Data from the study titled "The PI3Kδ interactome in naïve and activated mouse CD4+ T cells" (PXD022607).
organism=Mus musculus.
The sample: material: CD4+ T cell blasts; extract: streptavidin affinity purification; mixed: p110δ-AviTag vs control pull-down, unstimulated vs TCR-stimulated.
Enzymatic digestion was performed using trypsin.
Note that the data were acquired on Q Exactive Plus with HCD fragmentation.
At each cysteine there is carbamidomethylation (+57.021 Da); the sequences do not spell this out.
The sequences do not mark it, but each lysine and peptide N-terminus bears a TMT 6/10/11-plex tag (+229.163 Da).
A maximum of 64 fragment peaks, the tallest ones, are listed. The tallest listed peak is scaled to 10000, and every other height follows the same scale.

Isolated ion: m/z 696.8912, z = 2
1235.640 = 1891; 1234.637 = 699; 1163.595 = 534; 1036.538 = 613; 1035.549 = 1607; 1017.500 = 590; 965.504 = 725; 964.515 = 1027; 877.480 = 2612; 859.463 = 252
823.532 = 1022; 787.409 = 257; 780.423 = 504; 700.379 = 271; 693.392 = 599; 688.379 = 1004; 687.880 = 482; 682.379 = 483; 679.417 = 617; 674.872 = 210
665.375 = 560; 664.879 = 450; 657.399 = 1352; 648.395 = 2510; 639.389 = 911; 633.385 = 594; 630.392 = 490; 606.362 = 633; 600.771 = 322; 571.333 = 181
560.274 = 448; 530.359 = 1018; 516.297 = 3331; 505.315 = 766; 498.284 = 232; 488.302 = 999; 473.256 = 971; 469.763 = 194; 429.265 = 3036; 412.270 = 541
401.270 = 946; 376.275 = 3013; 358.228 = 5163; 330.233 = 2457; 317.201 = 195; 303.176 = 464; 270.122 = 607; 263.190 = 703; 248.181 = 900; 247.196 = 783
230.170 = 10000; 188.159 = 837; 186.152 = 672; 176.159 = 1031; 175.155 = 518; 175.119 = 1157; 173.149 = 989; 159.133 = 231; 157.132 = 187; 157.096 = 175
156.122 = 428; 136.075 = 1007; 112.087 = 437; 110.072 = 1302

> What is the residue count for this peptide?
Peptide length = 9 residues.

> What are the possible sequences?
QASPSSTEK
ID confidence: 0.99

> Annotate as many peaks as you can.
376.275 y_1, 505.315 y_2, 606.362 y_3, 693.392 y_4, 780.423 y_5, 877.480 y_6, 964.515 y_7, 1035.549 y_8, 358.228 b_1, 429.265 b_2, 516.297 b_3, 700.379 b_5, 787.409 b_6, 1017.500 b_8, 859.463 y_6-H2O, 498.284 b_3-H2O, 330.233 a_1, 401.270 a_2, 488.302 a_3, 687.880 p-H2O^2+, 688.379 p-NH3^2+, 230.170 intact tag

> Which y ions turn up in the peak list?
y1, y2, y3, y4, y5, y6, y7 and y8.

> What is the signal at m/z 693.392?
For m/z 693.392, the assignment is y_4: the last 4 residues (STEK), charge 1+.

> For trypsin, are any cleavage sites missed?
None present.